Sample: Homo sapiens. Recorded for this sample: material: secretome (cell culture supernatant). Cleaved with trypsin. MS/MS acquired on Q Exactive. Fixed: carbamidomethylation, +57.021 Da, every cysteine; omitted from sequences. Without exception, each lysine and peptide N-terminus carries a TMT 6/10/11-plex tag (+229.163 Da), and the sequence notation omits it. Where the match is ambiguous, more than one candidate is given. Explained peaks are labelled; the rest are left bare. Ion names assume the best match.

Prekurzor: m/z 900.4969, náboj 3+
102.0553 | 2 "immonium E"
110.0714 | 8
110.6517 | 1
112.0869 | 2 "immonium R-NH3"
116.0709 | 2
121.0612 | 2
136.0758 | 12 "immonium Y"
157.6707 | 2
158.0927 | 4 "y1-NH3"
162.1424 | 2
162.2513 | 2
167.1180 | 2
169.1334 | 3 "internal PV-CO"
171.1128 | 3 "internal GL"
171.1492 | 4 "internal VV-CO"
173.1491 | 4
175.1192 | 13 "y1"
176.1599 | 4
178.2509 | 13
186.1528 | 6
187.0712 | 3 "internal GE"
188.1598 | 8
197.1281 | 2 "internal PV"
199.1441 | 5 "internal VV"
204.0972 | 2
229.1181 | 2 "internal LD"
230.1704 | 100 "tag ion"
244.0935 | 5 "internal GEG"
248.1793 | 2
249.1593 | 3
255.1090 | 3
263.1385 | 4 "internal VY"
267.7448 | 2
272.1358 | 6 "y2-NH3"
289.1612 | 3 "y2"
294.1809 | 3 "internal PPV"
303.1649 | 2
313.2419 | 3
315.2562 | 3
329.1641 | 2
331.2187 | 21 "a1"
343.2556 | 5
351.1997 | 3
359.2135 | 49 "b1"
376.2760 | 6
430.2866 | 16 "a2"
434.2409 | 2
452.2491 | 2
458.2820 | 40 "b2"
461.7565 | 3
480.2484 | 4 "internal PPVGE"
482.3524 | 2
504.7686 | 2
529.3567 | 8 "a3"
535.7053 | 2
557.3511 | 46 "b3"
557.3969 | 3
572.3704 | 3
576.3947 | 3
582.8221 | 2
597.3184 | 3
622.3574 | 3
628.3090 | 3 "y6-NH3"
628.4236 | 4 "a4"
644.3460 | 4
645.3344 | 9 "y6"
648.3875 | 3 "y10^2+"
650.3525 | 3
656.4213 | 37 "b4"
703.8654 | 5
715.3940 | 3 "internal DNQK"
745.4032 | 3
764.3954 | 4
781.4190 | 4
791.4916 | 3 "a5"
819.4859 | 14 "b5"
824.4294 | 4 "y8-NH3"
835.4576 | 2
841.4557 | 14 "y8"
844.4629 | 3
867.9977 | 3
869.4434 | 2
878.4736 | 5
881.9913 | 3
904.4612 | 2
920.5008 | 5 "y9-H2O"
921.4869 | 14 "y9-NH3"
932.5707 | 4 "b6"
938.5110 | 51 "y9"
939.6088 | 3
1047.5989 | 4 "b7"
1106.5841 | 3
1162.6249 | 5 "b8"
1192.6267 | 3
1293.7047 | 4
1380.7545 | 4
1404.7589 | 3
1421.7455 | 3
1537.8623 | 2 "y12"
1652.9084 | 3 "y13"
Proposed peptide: EVVVYLDDNQKPPVGEGLNR
Confidence in the match: 99%
PTMs: only the fixed ones; Mass error: -0.3 ppm; Backbone bonds with an ion: 14 of 19; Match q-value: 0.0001; Measured neutral mass: 2698.469 Da